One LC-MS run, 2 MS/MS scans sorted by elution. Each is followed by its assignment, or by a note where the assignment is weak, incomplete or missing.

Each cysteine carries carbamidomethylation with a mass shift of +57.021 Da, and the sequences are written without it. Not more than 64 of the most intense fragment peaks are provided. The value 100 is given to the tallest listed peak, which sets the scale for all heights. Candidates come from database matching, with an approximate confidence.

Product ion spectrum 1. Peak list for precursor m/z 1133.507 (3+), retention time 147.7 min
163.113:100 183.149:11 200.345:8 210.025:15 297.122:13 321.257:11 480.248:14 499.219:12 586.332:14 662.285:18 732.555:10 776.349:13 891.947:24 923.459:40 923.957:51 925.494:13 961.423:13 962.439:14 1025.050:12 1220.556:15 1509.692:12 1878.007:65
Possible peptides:
  NPTDAYLDAMM(ox)NEAPGPINFTM(ox)FLTMFGEK, 20%
  NPTDAYLDAM(ox)MNEAPGPINFTM(ox)FLTMFGEK, 15%
  NPTDAYLDAMM(ox)NEAPGPINFTMFLTM(ox)FGEK, 15%
  NPTDAYLDAM(ox)MNEAPGPINFTMFLTM(ox)FGEK, 10%
Fragment ions (top candidate): 923.957: y16++ 13C | 923.459: y16++ | 662.285: b6 | 480.248: y4 | 961.423: b9 | 499.219: b5

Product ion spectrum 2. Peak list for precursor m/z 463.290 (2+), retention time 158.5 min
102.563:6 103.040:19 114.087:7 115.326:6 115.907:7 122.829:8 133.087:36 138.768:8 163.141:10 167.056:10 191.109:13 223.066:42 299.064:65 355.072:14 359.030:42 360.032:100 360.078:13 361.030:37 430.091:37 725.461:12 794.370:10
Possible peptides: not identified

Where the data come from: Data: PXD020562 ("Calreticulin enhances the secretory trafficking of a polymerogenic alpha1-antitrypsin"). Organism: Homo sapiens. Conditions of this sample: strain: Huh7.5; material: hepatoma cells; treatment: transfected with eYFP-ATZ; extract: GFP-Trap pull-down of eYFP-ATZ. Enzymatic digestion was performed using trypsin. Ions fragmented via HCD.